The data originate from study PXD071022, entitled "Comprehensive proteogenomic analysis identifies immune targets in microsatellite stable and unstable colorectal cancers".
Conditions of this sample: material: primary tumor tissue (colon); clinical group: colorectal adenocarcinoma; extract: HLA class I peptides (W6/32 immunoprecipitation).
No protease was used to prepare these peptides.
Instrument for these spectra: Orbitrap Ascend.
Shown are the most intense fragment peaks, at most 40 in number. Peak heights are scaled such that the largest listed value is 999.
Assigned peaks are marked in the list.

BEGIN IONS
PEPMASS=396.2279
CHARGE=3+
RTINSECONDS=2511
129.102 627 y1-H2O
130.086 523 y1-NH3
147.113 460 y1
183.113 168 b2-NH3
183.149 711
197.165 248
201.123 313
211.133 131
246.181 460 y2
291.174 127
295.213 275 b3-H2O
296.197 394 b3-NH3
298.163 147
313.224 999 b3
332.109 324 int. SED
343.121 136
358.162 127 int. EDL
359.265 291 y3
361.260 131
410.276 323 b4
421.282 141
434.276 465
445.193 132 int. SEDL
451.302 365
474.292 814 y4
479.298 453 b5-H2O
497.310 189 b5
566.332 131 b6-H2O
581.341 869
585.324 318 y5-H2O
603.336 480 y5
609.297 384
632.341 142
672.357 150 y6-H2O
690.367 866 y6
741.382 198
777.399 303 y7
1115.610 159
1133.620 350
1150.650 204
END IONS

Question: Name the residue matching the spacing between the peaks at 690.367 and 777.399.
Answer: The gap equals 87.032 and corresponds to serine (S), which has a residue mass of 87.032.

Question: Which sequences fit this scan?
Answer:
1. KALPSSEDLVK, very strong, 99%

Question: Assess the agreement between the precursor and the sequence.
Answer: The calculated m/z is 396.2274, so the error is +1.2 ppm.

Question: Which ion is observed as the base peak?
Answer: That's b3 at m/z 313.224, in other words the first 3 residues (KAL), charge 1+.

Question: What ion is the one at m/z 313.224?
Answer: The signal at m/z 313.224 corresponds to b3, namely the first 3 residues (KAL), charge 1+.

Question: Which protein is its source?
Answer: Dynamin-like GTPase OPA1, mitochondrial (OPA1, O60313), residues 154 to 164.